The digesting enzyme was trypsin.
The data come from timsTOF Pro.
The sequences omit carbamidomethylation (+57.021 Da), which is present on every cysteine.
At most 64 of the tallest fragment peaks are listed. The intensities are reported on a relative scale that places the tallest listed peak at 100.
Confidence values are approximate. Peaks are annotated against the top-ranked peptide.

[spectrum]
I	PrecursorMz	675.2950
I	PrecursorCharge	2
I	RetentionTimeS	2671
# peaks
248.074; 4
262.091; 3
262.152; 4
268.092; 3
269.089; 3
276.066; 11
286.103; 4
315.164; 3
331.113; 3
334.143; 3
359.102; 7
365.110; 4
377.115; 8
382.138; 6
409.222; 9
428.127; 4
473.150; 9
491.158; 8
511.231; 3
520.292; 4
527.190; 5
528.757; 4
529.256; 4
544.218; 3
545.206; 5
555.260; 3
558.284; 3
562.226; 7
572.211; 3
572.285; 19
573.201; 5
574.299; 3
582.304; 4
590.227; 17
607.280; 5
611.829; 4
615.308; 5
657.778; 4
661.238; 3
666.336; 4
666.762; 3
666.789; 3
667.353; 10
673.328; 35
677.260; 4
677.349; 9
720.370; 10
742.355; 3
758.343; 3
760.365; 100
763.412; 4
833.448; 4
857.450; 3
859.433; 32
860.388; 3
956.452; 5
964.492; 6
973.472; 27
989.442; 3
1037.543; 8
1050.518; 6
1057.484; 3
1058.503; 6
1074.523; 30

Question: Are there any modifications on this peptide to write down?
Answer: No reportable modification.

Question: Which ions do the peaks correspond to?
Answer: y2+ +SR at 262.152, y3+ +F at 409.222, y4+ +Y at 572.285, y5+ +T at 673.328, y6+ +S at 760.365, y7+ +V at 859.433, y8+ +N at 973.472, y9+ +T at 1074.523, b2+ +DC at 276.066, b3+ +T at 377.115, b4+ +N at 491.158, b5+ +V at 590.227, b6+ +S at 677.260, y4-NH3+ at 555.260, y6-H2O+ at 742.355, y8-NH3+ at 956.452, y9-H2O++ at 528.757, y9-NH3++ at 529.256, b3-H2O+ at 359.102, b4-H2O+ at 473.150, b5-H2O+ at 572.211, b5-NH3+ at 573.201, a2+ at 248.074, p-NH3++ at 666.789

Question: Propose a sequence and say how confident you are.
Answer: DCTNVSTYFSR (firm, 99%)

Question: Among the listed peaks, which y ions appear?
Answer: y2, y3, y4, y5, y6, y7, y8 and y9.